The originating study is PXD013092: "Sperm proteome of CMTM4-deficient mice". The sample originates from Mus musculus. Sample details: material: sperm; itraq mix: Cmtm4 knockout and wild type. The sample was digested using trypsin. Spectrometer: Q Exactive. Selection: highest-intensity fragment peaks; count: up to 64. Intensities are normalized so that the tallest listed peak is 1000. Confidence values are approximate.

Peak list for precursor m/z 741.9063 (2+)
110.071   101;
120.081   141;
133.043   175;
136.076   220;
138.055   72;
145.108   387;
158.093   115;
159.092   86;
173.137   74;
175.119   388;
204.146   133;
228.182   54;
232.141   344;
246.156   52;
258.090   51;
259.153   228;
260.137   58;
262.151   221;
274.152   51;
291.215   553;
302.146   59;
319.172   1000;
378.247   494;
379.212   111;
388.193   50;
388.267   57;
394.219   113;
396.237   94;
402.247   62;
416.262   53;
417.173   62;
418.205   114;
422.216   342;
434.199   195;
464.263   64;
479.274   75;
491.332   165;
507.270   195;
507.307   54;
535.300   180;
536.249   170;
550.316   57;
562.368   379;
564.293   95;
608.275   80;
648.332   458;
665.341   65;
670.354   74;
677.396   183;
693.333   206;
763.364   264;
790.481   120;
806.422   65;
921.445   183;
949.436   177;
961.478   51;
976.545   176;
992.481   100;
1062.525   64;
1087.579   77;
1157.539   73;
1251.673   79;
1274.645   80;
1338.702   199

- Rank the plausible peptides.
  1. [iTRAQ4plex]-SFQGEIDALSK[iTRAQ4plex] | 0.99

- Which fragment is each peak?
  120.081 F immonium | 145.108 tag ion | 204.146 a1 | 232.141 b1 | 291.215 y1 | 378.247 y2 | 379.212 b2 | 479.274 a3 | 491.332 y3 | 507.270 b3 | 562.368 y4 | 564.293 b4 | 665.341 a5 | 677.396 y5 | 693.333 b5 | 790.481 y6 | 806.422 b6 | 921.445 b7 | 976.545 y8 | 992.481 b8 | 1087.579 y9-NH3 | 1251.673 y10

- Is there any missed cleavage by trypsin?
  Zero missed sites.

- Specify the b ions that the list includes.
  b1, b2, b3, b4, b5, b6, b7 and b8.